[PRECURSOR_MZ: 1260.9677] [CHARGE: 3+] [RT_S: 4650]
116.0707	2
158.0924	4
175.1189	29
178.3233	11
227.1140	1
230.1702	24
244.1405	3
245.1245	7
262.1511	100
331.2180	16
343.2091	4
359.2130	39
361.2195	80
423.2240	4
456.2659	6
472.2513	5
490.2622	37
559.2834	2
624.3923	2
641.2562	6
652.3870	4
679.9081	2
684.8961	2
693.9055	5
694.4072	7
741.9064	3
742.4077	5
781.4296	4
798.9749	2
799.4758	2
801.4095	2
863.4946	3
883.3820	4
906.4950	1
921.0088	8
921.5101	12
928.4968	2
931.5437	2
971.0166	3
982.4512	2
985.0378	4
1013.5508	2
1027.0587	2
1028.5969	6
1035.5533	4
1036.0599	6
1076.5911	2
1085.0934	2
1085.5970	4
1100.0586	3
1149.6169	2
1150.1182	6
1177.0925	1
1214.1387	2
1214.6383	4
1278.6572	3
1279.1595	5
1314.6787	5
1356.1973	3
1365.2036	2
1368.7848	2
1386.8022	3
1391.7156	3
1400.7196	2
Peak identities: 175.1189 -> y1 +R, 262.1511 -> y2 +S, 361.2195 -> y3 +V, 490.2622 -> y4 +E, 641.2562 -> y5 +C[Trioxidation], 883.3820 -> y7 +LE, 982.4512 -> y8 +V, 359.2130 -> b1 +[TMT6plex]-E, 456.2659 -> b2 +P, 652.3870 -> b4 +PV, 781.4296 -> b5 +E, 928.4968 -> b6 +F, 1386.8022 -> b8 +TK[TMT6plex], 693.9055 -> b8^2+, 798.9749 -> b10^2+ +PL, 863.4946 -> b11^2+ +E, 921.0088 -> b12^2+ +D, 985.0378 -> b13^2+ +Q, 1035.5533 -> b14^2+ +T, 1085.0934 -> b15^2+ +V, 1149.6169 -> b16^2+ +E, 1214.1387 -> b17^2+ +E, 1278.6572 -> b18^2+ +E, 158.0924 -> y1-NH3, 244.1405 -> y2-H2O, 245.1245 -> y2-NH3, 343.2091 -> y3-H2O, 472.2513 -> y4-H2O, 1368.7848 -> b8-H2O, 684.8961 -> b8-H2O^2+, 1076.5911 -> b15-NH3^2+, 1356.1973 -> b20-NH3^2+, 1391.7156 -> b21-NH3^2+, 331.2180 -> a1, 624.3923 -> a4, 423.2240 -> PPVE internal, 931.5437 -> PVEFTK[TMT6plex] internal, 230.1702 -> whole tag, 694.4072 -> b8^2+ isotope, 799.4758 -> b10^2+ isotope, 921.5101 -> b12^2+ isotope, 1036.0599 -> b14^2+ isotope, 1085.5970 -> b15^2+ isotope, 1214.6383 -> b17^2+ isotope, 1279.1595 -> b18^2+ isotope
Putative peptide: [TMT6plex]-EPPVEFTK[TMT6plex]PLEDQTVEEEATAVLEC[Trioxidation]EVSR
How sure: 0.90
Modified residues: a TMT 6/10/11-plex tag on the N-terminus, a TMT 6/10/11-plex tag on K8 and trioxidation on C25
Chemical formula: C157[13C]8H264N36[15N]2O60S
Calculated monoisotopic mass: 3779.8705 Da
Precursor error: +2.9 ppm
Intensity explained: 89%
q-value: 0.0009
Protein match: Titin (Ttn, A2ASS6)
Residues: 14071-14099
Species: Mus musculus
Measured neutral mass: 3779.881 Da
Residues the ladder does not order: P3-V4, T7-K8, P9-L10, A19-A21, L23-E24

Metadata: Sample origin: Mus musculus. Sample conditions: strain: C57BL/6J; material: quadriceps muscle; extract: TiO2 phosphopeptide enrichment (acetyl-lysine flow-through); sex: male; mixed groups: young, aged, aged + Corylin, pooled reference. Proteins were cut into peptides with trypsin. What were the spectra measured on? Orbitrap Fusion Lumos.